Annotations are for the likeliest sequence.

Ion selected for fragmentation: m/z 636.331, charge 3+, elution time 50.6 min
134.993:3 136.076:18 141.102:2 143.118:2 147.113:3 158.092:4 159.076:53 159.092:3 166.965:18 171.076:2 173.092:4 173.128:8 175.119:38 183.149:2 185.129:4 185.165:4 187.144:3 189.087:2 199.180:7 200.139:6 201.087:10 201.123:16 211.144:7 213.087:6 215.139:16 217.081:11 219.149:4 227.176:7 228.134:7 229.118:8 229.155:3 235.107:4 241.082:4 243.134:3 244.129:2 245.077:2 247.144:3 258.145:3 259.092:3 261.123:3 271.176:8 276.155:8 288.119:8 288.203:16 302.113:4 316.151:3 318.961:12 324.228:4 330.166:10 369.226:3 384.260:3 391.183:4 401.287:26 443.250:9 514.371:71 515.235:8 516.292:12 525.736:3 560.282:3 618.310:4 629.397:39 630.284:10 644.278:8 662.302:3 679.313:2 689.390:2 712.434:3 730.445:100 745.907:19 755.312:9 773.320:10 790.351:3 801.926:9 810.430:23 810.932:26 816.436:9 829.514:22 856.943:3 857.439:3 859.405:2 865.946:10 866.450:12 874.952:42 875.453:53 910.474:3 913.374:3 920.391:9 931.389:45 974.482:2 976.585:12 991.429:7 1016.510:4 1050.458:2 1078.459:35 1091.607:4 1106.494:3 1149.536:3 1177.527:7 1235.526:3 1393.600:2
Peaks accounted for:
- y(1) +R, 175.119
- y(2) +I, 288.203
- y(3) +L, 401.287
- y(4) +I, 514.371
- y(5) +D, 629.397
- y(6) +T, 730.445
- y(7) +V, 829.514
- y(8) +F, 976.585
- y(9) +D, 1091.607
- y(12)^2+ +GRW, 745.907
- y(13)^2+ +E, 810.430
- y(14)^2+ +E, 874.952
- y(15)^2+ +A, 910.474
- b(2) +SA, 159.076
- b(3) +E, 288.119
- b(6) +EGR, 630.284
- b(8) +WD, 931.389
- b(9) +F, 1078.459
- b(10) +V, 1177.527
- b(12) +TD, 1393.600
- y(1)-17, 158.092
- y(2)-17, 271.176
- y(3)-17, 384.260
- y(6)-18, 712.434
- y(14)-18^2+, 865.946
- b(8)-18, 913.374
- a(9), 1050.458
- a(10), 1149.536
- int(AE-28), 173.092
- int(VT-28), 173.128
- int(TD-28), 189.087
- int(IL-28), 199.180
- int(AE), 201.087
- int(VT), 201.123
- int(TD), 217.081
- int(FV-28), 219.149
- int(IL), 227.176
- int(DI), 229.118
- int(EE-18), 241.082
- int(FV), 247.144
- int(EE), 259.092
- int(WD), 302.113
- int(VTD), 316.151
- int(TDI), 330.166
- int(TDIL), 443.250
- int(GRWD), 515.235
- imm W, 159.092
- y(13)^2+ isotope, 810.932
- y(14)-18^2+ isotope, 866.450
- y(14)^2+ isotope, 875.453
Candidate peptides:
1. SAEEGRWDFVTDILIR, probability 0.99
PTMs: none; Formula: C85H131N23O27; Intensity explained: 75%; Cleavages seen: 14 of 15; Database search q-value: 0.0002; Taxon: Roseburia intestinalis; Precursor neutral mass: 1905.971 Da

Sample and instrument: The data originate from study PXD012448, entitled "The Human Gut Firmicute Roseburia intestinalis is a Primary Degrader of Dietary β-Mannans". Biological source: Roseburia intestinalis L1-82. The sample: strain: L1-82; genome: PRJNA30005; medium: YCFA with 0.5% acetylated galactoglucomannan; time: mid-exponential phase. Digestion enzyme: trypsin. The mass spectrometer used was Q Exactive, with HCD as the fragmentation method.